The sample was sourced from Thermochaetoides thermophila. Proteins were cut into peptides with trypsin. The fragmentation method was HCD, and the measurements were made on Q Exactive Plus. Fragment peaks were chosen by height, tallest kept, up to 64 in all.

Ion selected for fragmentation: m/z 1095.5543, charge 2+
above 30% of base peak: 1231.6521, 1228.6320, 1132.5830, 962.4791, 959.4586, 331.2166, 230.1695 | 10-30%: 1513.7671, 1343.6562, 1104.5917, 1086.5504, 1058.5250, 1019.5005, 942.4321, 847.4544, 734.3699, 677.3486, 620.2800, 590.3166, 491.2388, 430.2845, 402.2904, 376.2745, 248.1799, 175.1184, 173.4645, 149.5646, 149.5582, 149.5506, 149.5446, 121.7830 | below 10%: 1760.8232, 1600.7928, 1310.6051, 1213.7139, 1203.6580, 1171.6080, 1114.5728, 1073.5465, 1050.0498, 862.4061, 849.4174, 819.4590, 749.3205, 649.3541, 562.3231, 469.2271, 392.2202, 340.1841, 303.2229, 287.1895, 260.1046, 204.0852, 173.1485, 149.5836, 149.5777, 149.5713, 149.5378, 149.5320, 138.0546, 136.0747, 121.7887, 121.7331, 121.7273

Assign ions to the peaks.
y1+ 175.1184; y4+ 491.2388; y5+ 620.2800; y6+ 749.3205; y7+ 862.4061; y8+ 959.4586; y9+ 1058.5250; y10+ 1171.6080; y11+ 1228.6320; y12+ 1343.6562; y14+ 1513.7671; y15+ 1600.7928; y16+ 1760.8232; b1+ 331.2166; b2+ 430.2845; b3+ 590.3166; b4+ 677.3486; b5+ 734.3699; b6+ 847.4544; b7+ 962.4791; b8+ 1019.5005; b9+ 1132.5830; b10+ 1231.6521; y8-NH3+ 942.4321; b9-H2O+ 1114.5728; a1+ 303.2229; a2+ 402.2904; a3+ 562.3231; a4+ 649.3541; a6+ 819.4590; a9+ 1104.5917; a10+ 1203.6580; precursor-H2O++ 1086.5504; internal-VC[Carbamidomethyl] 260.1046; internal-PLE 340.1841; internal-PLEE 469.2271; tag ion 230.1695

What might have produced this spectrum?
[TMT6plex]-TVC[Carbamidomethyl]SGLN[Deamidated]GLVPLEEMQGR, firm, 99%